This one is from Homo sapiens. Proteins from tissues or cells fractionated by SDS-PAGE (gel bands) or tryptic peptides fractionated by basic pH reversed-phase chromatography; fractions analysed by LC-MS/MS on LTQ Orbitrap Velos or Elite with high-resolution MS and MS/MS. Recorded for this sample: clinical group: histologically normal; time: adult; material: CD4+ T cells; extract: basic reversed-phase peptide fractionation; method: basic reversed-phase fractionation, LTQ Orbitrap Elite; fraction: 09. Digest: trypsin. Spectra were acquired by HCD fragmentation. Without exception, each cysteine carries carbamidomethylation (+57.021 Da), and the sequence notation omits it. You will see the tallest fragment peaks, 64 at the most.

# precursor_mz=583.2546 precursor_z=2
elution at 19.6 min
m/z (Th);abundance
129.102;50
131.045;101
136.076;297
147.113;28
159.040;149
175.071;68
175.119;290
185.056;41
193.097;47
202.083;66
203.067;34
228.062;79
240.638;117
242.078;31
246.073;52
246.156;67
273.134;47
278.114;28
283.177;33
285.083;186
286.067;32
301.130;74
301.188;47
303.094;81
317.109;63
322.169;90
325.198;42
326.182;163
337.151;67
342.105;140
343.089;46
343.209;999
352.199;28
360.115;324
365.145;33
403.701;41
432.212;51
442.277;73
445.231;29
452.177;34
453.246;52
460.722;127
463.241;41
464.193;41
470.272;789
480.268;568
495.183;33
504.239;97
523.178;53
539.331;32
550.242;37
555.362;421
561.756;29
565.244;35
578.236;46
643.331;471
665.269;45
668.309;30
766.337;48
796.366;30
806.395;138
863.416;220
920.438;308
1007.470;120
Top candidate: (+43.01)-DSGGYYHPAR, very strong, 99%
Elemental formula: C50H68N16O17
Precursor mass error: -0.2 ppm
Share of listed intensity explained: 70%
Bond coverage: 9 of 9
Protein: Protein tyrosine phosphatase receptor type C-associated protein (PTPRCAP, Q14761)
Species: Homo sapiens
Order not shown by the fragments: none
Labelled peaks:
a1: 131.045
immonium Y: 136.076
b1: 159.040
y1: 175.119
internal SGG: 202.083
b2-H2O: 228.062
b2: 246.073
y2: 246.156
internal YH-CO: 273.134
internal GGY: 278.114
b3-H2O: 285.083
internal YH: 301.130
b3: 303.094
y5++: 322.169
y3-H2O: 325.198
y3-NH3: 326.182
b4-H2O: 342.105
y3: 343.209
b4: 360.115
internal SGGY: 365.145
y6++: 403.701
y7++: 432.212
y8++: 460.722
y4-NH3: 463.241
internal YYH: 464.193
y4: 480.268
a5: 495.183
y9++: 504.239
b5: 523.178
y5: 643.331
y6: 806.395
y7: 863.416
y8: 920.438
y9: 1007.470